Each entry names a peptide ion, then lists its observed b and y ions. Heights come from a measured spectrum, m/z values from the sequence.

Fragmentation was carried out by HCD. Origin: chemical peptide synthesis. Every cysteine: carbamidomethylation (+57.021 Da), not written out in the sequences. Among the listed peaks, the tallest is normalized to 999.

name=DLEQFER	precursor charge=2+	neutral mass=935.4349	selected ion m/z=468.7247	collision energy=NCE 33
Product m/z | Rel. Int. | label
--- | --- | ---
175.119 | 456 | y1
229.118 | 58 | b2
304.162 | 13 | y2
358.161 | 123 | b3
486.219 | 23 | b4
579.289 | 999 | y4

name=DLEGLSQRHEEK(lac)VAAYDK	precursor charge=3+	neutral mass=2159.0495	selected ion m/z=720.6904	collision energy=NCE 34
Product m/z | Rel. Int. | label
--- | --- | ---
147.113 | 999 | y1
229.118 | 913 | b2
262.140 | 549 | y2
415.182 | 249 | b4
425.203 | 348 | y3
496.240 | 384 | y4
567.277 | 310 | y5
666.346 | 352 | y6
747.863 | 243 | b12^2
773.386 | 197 | y12^2
797.397 | 274 | b13^2
816.902 | 409 | y13^2
873.444 | 236 | y14^2
901.955 | 570 | y15^2
966.477 | 409 | y16^2
1124.547 | 370 | y9

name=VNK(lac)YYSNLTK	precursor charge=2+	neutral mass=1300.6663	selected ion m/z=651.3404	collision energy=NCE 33
Product m/z | Rel. Int. | label
--- | --- | ---
147.113 | 271 | y1
214.119 | 312 | b2
248.160 | 252 | y2
361.245 | 110 | y3
414.235 | 523 | b3
475.287 | 166 | y4
544.785 | 83 | y8^2
562.320 | 357 | y5
577.298 | 37 | b4
725.383 | 906 | y6
888.446 | 999 | y7
941.436 | 28 | b7
1054.520 | 39 | b8
1088.562 | 467 | y8
1202.605 | 145 | y9

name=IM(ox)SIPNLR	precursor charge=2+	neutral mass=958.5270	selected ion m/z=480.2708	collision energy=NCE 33
Product m/z | Rel. Int. | label
--- | --- | ---
175.119 | 171 | y1
250.153 | 46 | y4^2
261.127 | 112 | b2
288.203 | 67 | y2
348.159 | 142 | b3
402.246 | 19 | y3
423.729 | 8 | y7^2
461.243 | 11 | b4
499.299 | 763 | y4
558.296 | 14 | b5
612.383 | 137 | y5
699.415 | 999 | y6
846.450 | 126 | y7

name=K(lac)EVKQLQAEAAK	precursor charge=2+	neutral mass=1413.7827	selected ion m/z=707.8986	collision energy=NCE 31
Product m/z | Rel. Int. | label
--- | --- | ---
147.113 | 931 | y1
218.150 | 495 | y2
289.187 | 999 | y3
330.166 | 212 | b2
429.234 | 189 | b3
489.267 | 188 | y5
543.319 | 28 | y10^2
557.329 | 280 | b4
563.809 | 25 | b9^2
685.388 | 254 | b5
858.468 | 108 | y8

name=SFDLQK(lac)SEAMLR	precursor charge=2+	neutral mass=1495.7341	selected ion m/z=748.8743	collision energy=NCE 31
Product m/z | Rel. Int. | label
--- | --- | ---
175.119 | 647 | y1
235.108 | 409 | b2
288.203 | 127 | y2
350.135 | 869 | b3
419.243 | 126 | y3
463.219 | 109 | b4
490.281 | 149 | y4
517.769 | 54 | y8^2
574.311 | 35 | y9^2
591.277 | 124 | b5
619.323 | 327 | y5
706.355 | 999 | y6
791.393 | 26 | b6
878.425 | 37 | b7
906.471 | 417 | y7
1034.530 | 430 | y8
1147.614 | 120 | y9
1209.546 | 10 | b10
1262.641 | 352 | y10

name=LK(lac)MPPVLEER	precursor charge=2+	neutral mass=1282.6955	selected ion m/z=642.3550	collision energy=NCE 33
Product m/z | Rel. Int. | label
--- | --- | ---
175.119 | 109 | y1
304.162 | 73 | y2
314.207 | 539 | b2
371.708 | 49 | y6^2
420.235 | 287 | y7^2
433.204 | 14 | y3
445.248 | 63 | b3
546.288 | 34 | y4
645.357 | 19 | y5
742.409 | 225 | y6
839.462 | 999 | y7
970.503 | 612 | y8
1170.619 | 16 | y9

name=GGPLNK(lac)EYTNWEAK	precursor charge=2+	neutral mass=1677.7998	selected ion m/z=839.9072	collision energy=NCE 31
Product m/z | Rel. Int. | label
--- | --- | ---
115.050 | 37 | b2
147.113 | 594 | y1
212.103 | 999 | b3
218.150 | 755 | y2
325.187 | 408 | b4
347.193 | 237 | y3
439.230 | 286 | b5
516.753 | 20 | b9^2
533.272 | 475 | y4
620.796 | 62 | y9^2
639.346 | 98 | b6
647.315 | 317 | y5
666.815 | 46 | b11^2
677.817 | 51 | y10^2
731.336 | 52 | b12^2
748.362 | 642 | y6
768.389 | 20 | b7
782.886 | 247 | y12^2
811.396 | 269 | y13^2
911.426 | 862 | y7
931.452 | 34 | b8
1032.500 | 35 | b9
1040.468 | 936 | y8
1240.584 | 496 | y9
1332.622 | 96 | b11
1354.627 | 402 | y10
1564.764 | 47 | y12

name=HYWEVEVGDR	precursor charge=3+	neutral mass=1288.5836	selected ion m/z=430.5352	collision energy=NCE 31
Product m/z | Rel. Int. | label
--- | --- | ---
174.087 | 211 | y3^2
175.119 | 999 | y1
223.622 | 81 | y4^2
288.143 | 73 | y5^2
301.130 | 651 | b2
308.629 | 109 | b4^2
347.167 | 557 | y3
446.236 | 429 | y4
487.209 | 289 | b3
575.278 | 366 | y5
616.251 | 451 | b4
674.347 | 56 | y6
715.320 | 177 | b5
844.362 | 171 | b6